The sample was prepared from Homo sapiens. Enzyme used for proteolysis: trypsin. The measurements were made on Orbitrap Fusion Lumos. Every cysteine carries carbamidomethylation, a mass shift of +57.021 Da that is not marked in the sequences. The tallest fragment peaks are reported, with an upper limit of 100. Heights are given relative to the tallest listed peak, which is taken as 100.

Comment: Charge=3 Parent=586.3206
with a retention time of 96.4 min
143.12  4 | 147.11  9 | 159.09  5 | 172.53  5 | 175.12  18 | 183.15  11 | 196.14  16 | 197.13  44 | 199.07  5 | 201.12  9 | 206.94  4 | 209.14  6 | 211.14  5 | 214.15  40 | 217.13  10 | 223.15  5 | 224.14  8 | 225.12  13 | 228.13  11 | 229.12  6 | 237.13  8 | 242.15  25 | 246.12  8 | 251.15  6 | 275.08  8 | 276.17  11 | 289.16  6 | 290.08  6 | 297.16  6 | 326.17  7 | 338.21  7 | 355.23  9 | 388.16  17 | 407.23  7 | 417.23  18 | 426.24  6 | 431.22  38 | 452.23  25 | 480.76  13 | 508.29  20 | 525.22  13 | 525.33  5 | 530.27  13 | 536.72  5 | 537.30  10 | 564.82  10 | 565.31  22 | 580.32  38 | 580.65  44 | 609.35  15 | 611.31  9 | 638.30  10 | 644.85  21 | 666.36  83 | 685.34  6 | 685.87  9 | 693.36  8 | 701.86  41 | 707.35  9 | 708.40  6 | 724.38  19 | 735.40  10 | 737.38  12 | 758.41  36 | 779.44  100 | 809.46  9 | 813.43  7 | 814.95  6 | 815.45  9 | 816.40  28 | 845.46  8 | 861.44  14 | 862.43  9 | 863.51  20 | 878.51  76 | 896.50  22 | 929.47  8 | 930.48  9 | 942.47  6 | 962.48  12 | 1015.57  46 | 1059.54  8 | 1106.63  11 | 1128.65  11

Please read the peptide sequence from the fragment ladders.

Charge 3+ and m/z 586.3206 put the neutral mass of the precursor at 1755.940 Da.

From the C-terminus, the y series, with water plus one proton (19.018) as its origin:
y1 175.12: +156.10 = R
y2 289.16: +114.04 = N
y3 452.23: +163.07 = Y
y4 565.31: +113.08 = L/I
y5 666.36: +101.05 = T
y6 779.44: +113.08 = L/I
y7 878.51: +99.07 = V
y8 1015.57: +137.06 = H
y9 1128.65: +113.08 = L/I
Final y -> MH+: 628.30 = a gap (residues unknown)

b series, N-terminal end first, starting from the mass of a proton (1.007):
b2 242.15: +241.14 = a gap that fits L/I + Q (order open)
b3 355.23: +113.08 = L/I

Given the precursor mass, the b ion at 355.23 and the y ion at 1128.65 break bonds that are 274.07 apart: a gap that fits C(+57.02) + N (order open)

Putting the steps together: [241.14]L[274.07]LHVLTLYNR. This is not a full sequence. Mass does not tell L from I, so L stands for either.

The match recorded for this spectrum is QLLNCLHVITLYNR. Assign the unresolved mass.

QL weighs 241.143, for the gap of 241.14.
NC[Carbamidomethyl] weighs 274.074, for the gap of 274.07.
Peptide mass: 1755.945 Da (calculated).

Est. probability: 99%
Ion assignments: 175.12 is y1, 209.14 is internal-HV-CO, 214.15 is a2, 223.15 is internal-LH-CO, 224.14 is b2-H2O, 225.12 is b2-NH3, 228.13 is internal-LN, 237.13 is internal-HV, 242.15 is b2, 251.15 is internal-LH, 275.08 is internal-NC, 289.16 is y2, 338.21 is b3-NH3, 355.23 is b3, 388.16 is internal-LNC, 431.22 is b7-H2O^2, 452.23 is y3, 480.76 is b8-H2O^2, 508.29 is y8^2, 525.22 is internal-NCLH, 537.30 is b9-H2O^2, 564.82 is y9^2, 565.31 is y4, 580.32 is precursor-H2O^3, 580.65 is precursor-NH3^3, 644.85 is y10^2, 666.36 is y5, 693.36 is y11-NH3^2, 701.86 is y11^2, 724.38 is b6-H2O, 758.41 is y12^2, 779.44 is y6, 814.95 is y13^2, 861.44 is b7-H2O, 862.43 is b7-NH3, 878.51 is y7, 1015.57 is y8, 1128.65 is y9